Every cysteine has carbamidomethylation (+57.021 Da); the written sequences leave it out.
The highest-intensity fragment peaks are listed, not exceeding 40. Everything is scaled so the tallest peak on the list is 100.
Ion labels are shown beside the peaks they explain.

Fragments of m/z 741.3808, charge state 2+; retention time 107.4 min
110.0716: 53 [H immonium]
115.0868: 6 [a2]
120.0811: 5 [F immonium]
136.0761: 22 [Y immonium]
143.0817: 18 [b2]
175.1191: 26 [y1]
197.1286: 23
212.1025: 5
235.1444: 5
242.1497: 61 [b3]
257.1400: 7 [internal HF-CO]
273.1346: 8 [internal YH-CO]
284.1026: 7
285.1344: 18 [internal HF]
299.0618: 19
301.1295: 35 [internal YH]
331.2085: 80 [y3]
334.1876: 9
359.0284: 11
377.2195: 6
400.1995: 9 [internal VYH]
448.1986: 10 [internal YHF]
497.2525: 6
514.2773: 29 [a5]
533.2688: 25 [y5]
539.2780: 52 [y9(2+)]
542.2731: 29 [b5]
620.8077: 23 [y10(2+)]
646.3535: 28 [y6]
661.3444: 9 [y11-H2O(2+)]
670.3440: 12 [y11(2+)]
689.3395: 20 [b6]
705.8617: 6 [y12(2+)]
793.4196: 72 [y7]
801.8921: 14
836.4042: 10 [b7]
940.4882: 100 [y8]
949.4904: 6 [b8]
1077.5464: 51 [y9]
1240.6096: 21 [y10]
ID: AAVYHFFISDGVR, 99%
Elemental formula: C70H100N18O18; Mass error: +0.5 ppm; Explained intensity: 89%; Backbone bonds with an ion: 10 of 12; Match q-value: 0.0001; Neutral mass: 1480.747 Da

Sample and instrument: Derived from Macaca mulatta. Digestion enzyme: trypsin. The peptide ions were fragmented by HCD; the mass spectrometer was Q Exactive.